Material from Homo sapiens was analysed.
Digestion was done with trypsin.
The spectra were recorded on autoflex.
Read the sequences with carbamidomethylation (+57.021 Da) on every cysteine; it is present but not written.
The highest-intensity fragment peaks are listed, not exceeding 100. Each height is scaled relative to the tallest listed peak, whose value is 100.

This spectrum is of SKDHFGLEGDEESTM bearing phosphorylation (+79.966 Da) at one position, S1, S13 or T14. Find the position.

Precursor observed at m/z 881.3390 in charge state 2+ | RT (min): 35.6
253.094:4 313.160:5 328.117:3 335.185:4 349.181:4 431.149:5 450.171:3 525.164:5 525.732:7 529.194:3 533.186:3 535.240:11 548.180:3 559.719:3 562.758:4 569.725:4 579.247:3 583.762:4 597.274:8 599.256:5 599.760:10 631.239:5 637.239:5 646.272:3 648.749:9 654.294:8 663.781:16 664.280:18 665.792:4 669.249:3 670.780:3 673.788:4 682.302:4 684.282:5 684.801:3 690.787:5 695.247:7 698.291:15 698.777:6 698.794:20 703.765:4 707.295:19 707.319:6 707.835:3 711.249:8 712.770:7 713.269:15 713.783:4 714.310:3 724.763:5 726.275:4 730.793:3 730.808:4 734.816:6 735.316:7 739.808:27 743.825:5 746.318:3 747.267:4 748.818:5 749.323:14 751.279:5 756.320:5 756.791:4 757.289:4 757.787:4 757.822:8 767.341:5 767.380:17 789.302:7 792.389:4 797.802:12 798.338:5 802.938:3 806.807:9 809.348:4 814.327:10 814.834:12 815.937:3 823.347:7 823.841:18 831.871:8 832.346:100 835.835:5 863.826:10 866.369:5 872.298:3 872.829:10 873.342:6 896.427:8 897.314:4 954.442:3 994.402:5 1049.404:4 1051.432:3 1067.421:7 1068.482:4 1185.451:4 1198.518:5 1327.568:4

S1 is the modified position, so the peptide reads S[Phospho]KDHFGLEGDEESTM. Looking at y6 at 711.249, b12^2 at 712.770 and y10 at 1067.421, the match is with S1, not with S13. Modification at S1 explains y6 at 711.249, b12^2 at 712.770 and y10 at 1067.421; modification at T14 does not.

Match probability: 99%
Fragment assignments: 711.249 -> y6 | 897.314 -> y8 | 1067.421 -> y10 | 548.180 -> b4 | 695.247 -> b5 | 994.402 -> b8 | 1051.432 -> b9 | 712.770 -> b12^2 | 806.807 -> b14^2 | 1049.404 -> y10-H2O | 597.274 -> b5-H3PO4 | 654.294 -> b6-H3PO4 | 767.380 -> b7-H3PO4 | 896.427 -> b8-H3PO4 | 1068.482 -> b10-H3PO4 | 599.256 -> b11-H3PO4^2 | 663.781 -> b12-H3PO4^2 | 703.765 -> b12-H2O^2 | 707.295 -> b13-H3PO4^2 | 757.822 -> b14-H3PO4^2 | 797.802 -> b14-H2O^2 | 832.346 -> precursor-H3PO4^2 | 872.829 -> precursor-NH3^2 | 664.280 -> b12-H3PO4^2 isotope